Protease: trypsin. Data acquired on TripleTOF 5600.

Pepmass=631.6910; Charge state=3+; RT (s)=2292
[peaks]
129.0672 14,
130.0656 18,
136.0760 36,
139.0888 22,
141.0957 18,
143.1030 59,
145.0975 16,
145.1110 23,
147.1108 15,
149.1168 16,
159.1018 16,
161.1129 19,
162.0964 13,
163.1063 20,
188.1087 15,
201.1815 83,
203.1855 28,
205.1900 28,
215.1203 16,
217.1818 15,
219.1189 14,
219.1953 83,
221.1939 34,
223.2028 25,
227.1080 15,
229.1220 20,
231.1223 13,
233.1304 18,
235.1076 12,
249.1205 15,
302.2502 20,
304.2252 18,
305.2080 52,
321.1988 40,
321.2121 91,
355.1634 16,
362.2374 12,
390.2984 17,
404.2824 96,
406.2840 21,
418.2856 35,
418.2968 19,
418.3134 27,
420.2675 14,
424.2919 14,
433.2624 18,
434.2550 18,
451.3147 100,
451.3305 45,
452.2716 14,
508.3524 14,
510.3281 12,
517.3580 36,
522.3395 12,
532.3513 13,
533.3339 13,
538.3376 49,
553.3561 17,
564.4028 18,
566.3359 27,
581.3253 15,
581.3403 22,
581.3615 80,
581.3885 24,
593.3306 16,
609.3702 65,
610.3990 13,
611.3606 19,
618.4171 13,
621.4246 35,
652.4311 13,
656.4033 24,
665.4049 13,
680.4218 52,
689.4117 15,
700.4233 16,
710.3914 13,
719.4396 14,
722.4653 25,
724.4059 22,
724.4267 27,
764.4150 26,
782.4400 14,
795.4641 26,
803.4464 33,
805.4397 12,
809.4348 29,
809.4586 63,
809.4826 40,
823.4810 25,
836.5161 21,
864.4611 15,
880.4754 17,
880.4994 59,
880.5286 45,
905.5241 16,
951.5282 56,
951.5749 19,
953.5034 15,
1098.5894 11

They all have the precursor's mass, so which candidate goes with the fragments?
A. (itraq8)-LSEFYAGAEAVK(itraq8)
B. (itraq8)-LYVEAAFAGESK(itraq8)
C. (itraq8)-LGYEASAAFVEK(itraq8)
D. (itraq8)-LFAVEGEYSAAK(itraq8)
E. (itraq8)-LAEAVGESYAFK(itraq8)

Candidate B.

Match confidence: 99%
What each peak is: imm. Y (136.0760), intact tag (305.2080), a1 (390.2984), b1 (418.2968), y1 (451.3147), y2 (538.3376), a2 (553.3561), b2 (581.3615), a3 (652.4311), b3 (680.4218), y4 (724.4059), y5 (795.4641), b4 (809.4826), b5 (880.4994), b6 (951.5282), b7 (1098.5894)